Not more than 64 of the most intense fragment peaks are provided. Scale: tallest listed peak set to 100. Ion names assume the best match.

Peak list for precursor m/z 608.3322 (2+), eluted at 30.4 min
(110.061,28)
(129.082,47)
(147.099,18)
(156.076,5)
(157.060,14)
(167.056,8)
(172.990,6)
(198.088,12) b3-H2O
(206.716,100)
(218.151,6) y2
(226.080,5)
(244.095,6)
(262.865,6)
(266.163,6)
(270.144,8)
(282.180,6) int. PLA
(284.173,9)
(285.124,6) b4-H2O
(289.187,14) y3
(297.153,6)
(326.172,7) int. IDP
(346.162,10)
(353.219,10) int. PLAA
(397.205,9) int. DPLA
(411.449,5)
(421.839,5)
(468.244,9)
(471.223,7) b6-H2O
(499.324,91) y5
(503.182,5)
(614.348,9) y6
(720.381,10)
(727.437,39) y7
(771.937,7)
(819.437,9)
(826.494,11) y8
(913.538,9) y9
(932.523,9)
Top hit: AGSSSVIDPLAAK, almost certain
Mass error: -0.7 ppm | Explained intensity: 41% | Cleavages seen: 7 of 12 | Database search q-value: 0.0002 | Source protein: Uridylate kinase (pyrH, Q8U122) | Location: 178-190 | Species: Pyrococcus furiosus | Measured neutral mass: 1214.650 Da

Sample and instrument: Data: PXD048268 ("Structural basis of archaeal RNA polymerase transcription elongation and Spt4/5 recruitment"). The analysed material came from Pyrococcus furiosus. Experimental condition: strain: HisOnly; material: His-tag affinity eluate from cell lysate; genotype: plasmid expressing 6xHis-tag only; treatment: pulldown bait: His-tag only (control); time: 12 hours growth; medium: half-strength SME with yeast extract, peptone, pyruvate; setting: 95 °C, anaerobic. The sample was digested using trypsin. MS/MS acquired on Q Exactive HF.